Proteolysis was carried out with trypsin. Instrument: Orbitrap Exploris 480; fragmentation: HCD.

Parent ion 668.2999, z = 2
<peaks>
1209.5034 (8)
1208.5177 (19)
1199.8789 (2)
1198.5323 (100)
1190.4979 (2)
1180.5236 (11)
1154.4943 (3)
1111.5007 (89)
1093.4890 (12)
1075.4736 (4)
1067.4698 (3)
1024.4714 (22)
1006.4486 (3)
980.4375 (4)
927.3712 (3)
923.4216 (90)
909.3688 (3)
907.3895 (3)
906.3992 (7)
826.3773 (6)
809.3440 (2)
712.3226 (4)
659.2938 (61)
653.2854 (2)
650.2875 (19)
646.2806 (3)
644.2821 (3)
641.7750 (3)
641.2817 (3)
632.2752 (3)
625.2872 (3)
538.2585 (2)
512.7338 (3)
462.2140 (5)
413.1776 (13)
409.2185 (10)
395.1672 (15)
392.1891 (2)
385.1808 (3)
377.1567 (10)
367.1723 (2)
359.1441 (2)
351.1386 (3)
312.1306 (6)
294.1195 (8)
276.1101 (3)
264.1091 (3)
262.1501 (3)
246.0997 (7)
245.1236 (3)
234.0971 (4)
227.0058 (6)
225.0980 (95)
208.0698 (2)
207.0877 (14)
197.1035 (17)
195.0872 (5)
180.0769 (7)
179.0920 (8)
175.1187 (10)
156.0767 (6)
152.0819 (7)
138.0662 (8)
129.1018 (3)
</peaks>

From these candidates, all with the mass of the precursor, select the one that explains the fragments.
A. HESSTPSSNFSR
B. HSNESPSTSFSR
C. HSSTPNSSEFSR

Best fit: C
b and y ions that find a matching peak: 5 for A, 7 for B and 17 for C.

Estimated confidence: high
Annotation: 175.1187 (y1), 262.1501 (y2), 409.2185 (y3), 538.2585 (y4), 625.2872 (y5), 712.3226 (y6), 826.3773 (y7), 923.4216 (y8), 462.2140 (y8 2+), 1024.4714 (y9), 512.7338 (y9 2+), 1111.5007 (y10), 1198.5323 (y11), 225.0980 (b2), 312.1306 (b3), 413.1776 (b4), 927.3712 (b9), 245.1236 (y2-NH3), 392.1891 (y3-NH3), 809.3440 (y7-NH3), 906.3992 (y8-NH3), 1006.4486 (y9-H2O), 1093.4890 (y10-H2O), 1180.5236 (y11-H2O), 207.0877 (b2-H2O), 294.1195 (b3-H2O), 395.1672 (b4-H2O), 909.3688 (b9-H2O), 197.1035 (a2), 385.1808 (a4), 659.2938 (precursor-H2O 2+)